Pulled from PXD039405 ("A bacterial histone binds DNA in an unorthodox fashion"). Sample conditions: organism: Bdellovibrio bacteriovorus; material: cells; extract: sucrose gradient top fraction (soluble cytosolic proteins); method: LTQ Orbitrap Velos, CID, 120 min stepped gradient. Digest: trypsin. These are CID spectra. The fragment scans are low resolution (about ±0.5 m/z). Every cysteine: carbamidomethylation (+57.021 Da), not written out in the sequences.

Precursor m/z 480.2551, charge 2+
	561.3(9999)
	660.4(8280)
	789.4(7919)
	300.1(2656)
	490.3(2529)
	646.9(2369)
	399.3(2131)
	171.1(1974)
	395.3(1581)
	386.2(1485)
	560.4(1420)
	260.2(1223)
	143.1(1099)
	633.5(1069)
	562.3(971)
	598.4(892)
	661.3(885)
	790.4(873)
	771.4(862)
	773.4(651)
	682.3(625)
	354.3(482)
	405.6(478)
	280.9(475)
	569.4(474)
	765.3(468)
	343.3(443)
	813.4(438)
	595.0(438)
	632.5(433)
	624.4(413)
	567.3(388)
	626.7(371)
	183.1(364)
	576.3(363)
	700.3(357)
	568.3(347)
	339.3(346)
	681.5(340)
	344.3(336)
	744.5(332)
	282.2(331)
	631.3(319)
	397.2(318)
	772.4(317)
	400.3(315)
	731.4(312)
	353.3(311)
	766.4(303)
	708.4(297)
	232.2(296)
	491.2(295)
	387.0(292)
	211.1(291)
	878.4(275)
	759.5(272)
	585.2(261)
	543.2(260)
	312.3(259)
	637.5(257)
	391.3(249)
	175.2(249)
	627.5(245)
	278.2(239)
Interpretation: GLEVADDLK
Match confidence: high, 99%
Modifications: none | Calculated monoisotopic mass: 958.4971 Da | Error: -1.5 ppm | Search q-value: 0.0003 | Measured neutral mass: 958.496 Da | Order not fixed by the main ion series: G1-L2
Identified fragments: 143.1 is a2 | 171.1 is b2 | 260.2 is y2 | 282.2 is b3-H2O | 300.1 is b3 | 386.2 is y7-H2O²⁺ | 395.3 is y7²⁺ | 399.3 is b4 | 400.3 is b4 13C | 490.3 is y4 | 491.2 is y4 13C | 561.3 is y5 | 562.3 is y5 13C | 567.3 is b6-H2O | 585.2 is b6 | 660.4 is y6 | 661.3 is y6 13C | 682.3 is b7-H2O | 700.3 is b7 | 771.4 is y7-H2O | 789.4 is y7 | 790.4 is y7 13C | 813.4 is b8